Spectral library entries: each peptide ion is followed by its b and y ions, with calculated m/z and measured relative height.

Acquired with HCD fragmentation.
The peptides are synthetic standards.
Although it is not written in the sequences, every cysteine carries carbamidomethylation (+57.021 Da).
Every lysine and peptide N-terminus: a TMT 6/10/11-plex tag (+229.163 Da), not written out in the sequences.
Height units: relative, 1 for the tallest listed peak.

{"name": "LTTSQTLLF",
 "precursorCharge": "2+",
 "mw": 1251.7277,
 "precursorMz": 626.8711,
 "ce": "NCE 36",
 "msms": [[166.086, 0.16, "y1"], [279.170, 0.15, "y2"], [343.254, 0.09, "b1"], [444.302, 0.06, "b2"], [545.350, 0.28, "b3"], [632.382, 0.34, "b4"], [760.440, 0.52, "b5"], [861.488, 1.00, "b6"], [974.572, 0.31, "b7"]]}

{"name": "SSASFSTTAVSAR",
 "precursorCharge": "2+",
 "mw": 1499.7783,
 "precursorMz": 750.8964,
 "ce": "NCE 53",
 "msms": [[175.119, 0.80, "y1"], [246.156, 0.15, "y2"], [317.202, 0.45, "b1"], [333.188, 0.12, "y3"], [404.234, 0.45, "b2"], [432.257, 0.06, "y4"], [475.271, 0.53, "b3"], [503.294, 0.07, "y5"], [562.303, 1.00, "b4"], [604.341, 0.03, "y6"], [705.389, 0.02, "y7"], [709.372, 0.32, "b5"], [792.421, 0.02, "y8"], [796.404, 0.16, "b6"], [897.452, 0.03, "b7"]]}

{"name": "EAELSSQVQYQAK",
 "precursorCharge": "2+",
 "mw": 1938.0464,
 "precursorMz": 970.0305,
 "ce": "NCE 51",
 "msms": [[359.213, 1.00, "b1"], [376.276, 0.18, "y1"], [430.250, 0.51, "b2"], [447.313, 0.11, "y2"], [559.292, 0.99, "b3"], [575.371, 0.03, "y3"], [672.377, 0.25, "b4"], [759.409, 0.18, "b5"], [846.441, 0.06, "b6"], [974.499, 0.04, "b7"]]}

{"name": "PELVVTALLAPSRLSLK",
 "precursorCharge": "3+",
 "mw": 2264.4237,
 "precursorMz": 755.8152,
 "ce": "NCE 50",
 "msms": [[327.223, 0.01, "b1"], [376.276, 0.37, "y1"], [456.266, 0.99, "b2"], [489.360, 0.17, "y2"], [550.853, 0.01, "y8++"], [569.350, 1.00, "b3"], [576.392, 0.27, "y3"], [668.418, 0.87, "b4"], [689.476, 0.15, "y4"], [699.456, 0.02, "y11++"], [767.486, 0.37, "b5"], [845.577, 0.02, "y5"], [868.534, 0.25, "b6"], [939.571, 0.17, "b7"], [1029.662, 0.09, "y7"], [1052.655, 0.07, "b8"], [1100.699, 0.05, "y8"], [1165.739, 0.02, "b9"], [1213.783, 0.06, "y9"], [1326.867, 0.04, "y10"], [1397.904, 0.04, "y11"], [1498.952, 0.06, "y12"], [1598.020, 0.03, "y13"]]}

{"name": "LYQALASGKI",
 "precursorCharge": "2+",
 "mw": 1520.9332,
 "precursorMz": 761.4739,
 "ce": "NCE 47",
 "msms": [[343.254, 1.00, "b1"], [489.360, 0.09, "y2"], [506.318, 0.53, "b2"], [546.381, 0.16, "y3"], [633.413, 0.19, "y4"], [634.376, 0.61, "b3"], [704.450, 0.19, "y5"], [705.413, 0.40, "b4"], [817.534, 0.08, "y6"], [818.497, 0.15, "b5"], [888.572, 0.05, "y7"], [889.534, 0.07, "b6"], [976.567, 0.01, "b7"], [1016.630, 0.01, "y8"], [1179.693, 0.02, "y9"]]}

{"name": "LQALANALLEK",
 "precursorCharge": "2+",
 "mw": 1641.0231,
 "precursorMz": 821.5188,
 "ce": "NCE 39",
 "msms": [[343.254, 0.95, "b1"], [376.276, 1.00, "y1"], [471.313, 0.98, "b2"], [505.318, 0.60, "y2"], [542.350, 0.92, "b3"], [618.402, 0.53, "y3"], [650.395, 0.02, "y10++"], [655.434, 0.73, "b4"], [726.471, 0.51, "b5"], [731.486, 0.35, "y4"], [802.524, 0.26, "y5"], [840.514, 0.44, "b6"], [911.551, 0.45, "b7"], [916.567, 0.31, "y6"], [987.604, 0.35, "y7"], [1024.635, 0.30, "b8"], [1100.688, 0.17, "y8"], [1137.719, 0.14, "b9"], [1171.725, 0.15, "y9"], [1266.762, 0.13, "b10"], [1299.783, 0.14, "y10"]]}

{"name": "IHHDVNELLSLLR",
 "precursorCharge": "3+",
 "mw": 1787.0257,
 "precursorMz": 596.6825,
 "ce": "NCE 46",
 "msms": [[175.119, 0.33, "y1"], [240.660, 0.02, "b2++"], [288.203, 0.05, "y2"], [309.190, 0.15, "b3++"], [343.254, 0.65, "b1"], [366.703, 0.82, "b4++"], [401.287, 0.04, "y3"], [416.237, 0.06, "b5++"], [473.259, 0.12, "b6++"], [480.313, 1.00, "b2"], [488.319, 0.14, "y4"], [537.780, 0.07, "b7++"], [594.322, 0.01, "b8++"], [601.403, 0.16, "y5"], [617.372, 0.05, "b3"], [714.487, 0.12, "y6"], [732.399, 0.07, "b4"], [831.467, 0.01, "b5"], [843.530, 0.05, "y7"], [945.510, 0.01, "b6"], [957.573, 0.08, "y8"], [1056.641, 0.05, "y9"], [1171.668, 0.03, "y10"]]}

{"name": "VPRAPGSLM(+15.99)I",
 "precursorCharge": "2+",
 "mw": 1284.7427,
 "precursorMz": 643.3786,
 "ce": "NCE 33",
 "msms": [[132.102, 0.03, "y1"], [279.137, 0.23, "y2"], [329.239, 1.00, "b1"], [392.221, 0.04, "y3"], [404.256, 0.04, "b6++"], [447.772, 0.07, "b7++"], [479.253, 0.02, "y4"], [504.314, 0.26, "b8++"], [577.831, 0.52, "b9++"], [582.393, 0.05, "b3"], [633.328, 0.09, "y6"], [653.430, 0.05, "b4"], [704.365, 0.02, "y7"], [894.536, 0.08, "b7"], [957.519, 0.25, "y9"], [1007.620, 0.06, "b8"]]}

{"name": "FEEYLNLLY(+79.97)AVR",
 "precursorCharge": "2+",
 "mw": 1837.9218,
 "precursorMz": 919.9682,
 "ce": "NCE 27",
 "msms": [[175.119, 0.37, "y1"], [274.187, 0.03, "y2"], [345.224, 0.07, "y3"], [377.239, 0.20, "b1"], [506.281, 0.20, "b2"], [588.254, 0.07, "y4"], [635.324, 0.23, "b3"], [701.338, 0.06, "y5"], [798.387, 0.16, "b4"], [814.422, 0.07, "y6"], [911.471, 1.00, "b5"], [928.465, 0.15, "y7"], [1025.514, 0.15, "b6"], [1041.549, 0.09, "y8"], [1138.598, 0.11, "b7"], [1204.613, 0.09, "y9"], [1251.682, 0.07, "b8"], [1333.655, 0.05, "y10"], [1462.698, 0.03, "y11"], [1494.712, 0.04, "b9"], [1565.749, 0.04, "b10"], [1664.817, 0.05, "b11"]]}

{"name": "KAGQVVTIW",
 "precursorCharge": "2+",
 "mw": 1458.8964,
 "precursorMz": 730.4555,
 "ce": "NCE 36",
 "msms": [[205.097, 0.15, "y1"], [318.181, 0.08, "y2"], [422.276, 0.63, "b4++"], [471.810, 1.00, "b5++"], [521.345, 0.99, "b6++"], [571.869, 0.96, "b7++"], [587.428, 0.09, "b1"], [628.411, 0.06, "b8++"], [658.465, 0.03, "b2"], [715.487, 0.03, "b3"], [843.545, 0.28, "b4"], [942.614, 0.26, "b5"], [1041.682, 0.18, "b6"], [1142.730, 0.13, "b7"]]}